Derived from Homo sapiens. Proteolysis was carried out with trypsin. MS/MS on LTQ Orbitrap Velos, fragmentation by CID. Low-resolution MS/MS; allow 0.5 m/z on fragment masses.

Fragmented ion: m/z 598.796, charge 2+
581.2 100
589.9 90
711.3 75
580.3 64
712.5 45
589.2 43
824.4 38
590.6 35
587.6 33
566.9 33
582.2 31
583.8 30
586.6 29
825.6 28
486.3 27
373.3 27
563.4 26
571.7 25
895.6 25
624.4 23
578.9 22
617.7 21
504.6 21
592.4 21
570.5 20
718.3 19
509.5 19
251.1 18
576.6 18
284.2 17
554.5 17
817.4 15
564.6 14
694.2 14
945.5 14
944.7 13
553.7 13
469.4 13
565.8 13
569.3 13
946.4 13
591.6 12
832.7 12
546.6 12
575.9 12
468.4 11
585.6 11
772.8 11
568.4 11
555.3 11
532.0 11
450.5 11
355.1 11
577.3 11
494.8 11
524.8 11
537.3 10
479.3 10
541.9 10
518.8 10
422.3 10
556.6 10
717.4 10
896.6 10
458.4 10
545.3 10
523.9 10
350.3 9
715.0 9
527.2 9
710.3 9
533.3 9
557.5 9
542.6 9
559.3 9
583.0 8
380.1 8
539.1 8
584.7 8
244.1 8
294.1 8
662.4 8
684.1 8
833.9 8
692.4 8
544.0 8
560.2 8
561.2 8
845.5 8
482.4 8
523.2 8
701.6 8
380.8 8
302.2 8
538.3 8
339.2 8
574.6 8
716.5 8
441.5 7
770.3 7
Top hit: STLALSDSQM[Oxidation]K
Confidence: 0.99
Other possibilities: nothing close
Elemental formula: C48H85N13O20S; Calculated mass: 1195.5755 Da; Cleavages seen: 4 of 10; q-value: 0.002; Protein match: General transcription factor 3C polypeptide 1 (GTF3C1, Q12789); Organism: Homo sapiens; Neutral mass: 1195.577 Da; Specificity: one end was not made by the enzyme; Stretches of unproven order: S1-L3, S6-S8, Q9-K11
Ion assignments: b3-H2O 284.2, b3 302.2, b4 373.3, y3 422.3, b5 486.3, parent-H2O++ 589.9, y6 711.3, y6 isotope 712.5, y7 824.4, y8 895.6, y8 isotope 896.6